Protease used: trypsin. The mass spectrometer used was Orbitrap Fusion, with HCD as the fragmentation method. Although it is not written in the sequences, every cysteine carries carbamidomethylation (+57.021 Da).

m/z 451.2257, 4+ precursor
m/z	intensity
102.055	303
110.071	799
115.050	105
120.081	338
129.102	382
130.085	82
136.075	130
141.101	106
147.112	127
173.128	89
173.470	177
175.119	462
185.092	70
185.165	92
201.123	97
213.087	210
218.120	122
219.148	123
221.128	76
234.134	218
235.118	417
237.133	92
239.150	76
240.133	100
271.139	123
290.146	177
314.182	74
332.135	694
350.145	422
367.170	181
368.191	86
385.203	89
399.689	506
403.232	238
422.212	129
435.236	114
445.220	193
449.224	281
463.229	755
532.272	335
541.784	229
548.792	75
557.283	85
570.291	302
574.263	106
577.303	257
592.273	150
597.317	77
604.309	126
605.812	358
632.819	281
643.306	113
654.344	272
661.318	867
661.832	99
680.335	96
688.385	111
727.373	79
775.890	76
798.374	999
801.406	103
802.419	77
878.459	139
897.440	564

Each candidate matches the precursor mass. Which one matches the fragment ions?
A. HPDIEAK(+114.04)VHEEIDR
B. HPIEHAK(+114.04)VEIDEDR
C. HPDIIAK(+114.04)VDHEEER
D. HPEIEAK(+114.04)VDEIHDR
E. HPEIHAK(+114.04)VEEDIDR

A
Tally of matched b and y ions: 15 for A, 3 for B, 4 for C, 3 for D and 4 for E.

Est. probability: 99%
Peak annotations: 798.374: y6; 661.318: y5; 110.071: imm(H); 463.229: b4; 332.135: b3-H2O; 897.440: y7; 399.689: y6++; 175.119: y1; 350.145: b3; 235.118: b2; 605.812: y9++; 532.272: y4; 102.055: imm(E); 570.291: y8++; 449.224: y7++; 403.232: y3; 213.087: int PD; 445.220: b4-H2O; 290.146: y2; 592.273: b5; 435.236: a4; 643.306: y5-H2O; 574.263: b5-H2O; 237.133: int VH; 314.182: int AK(+114.04); 185.092: int PD-CO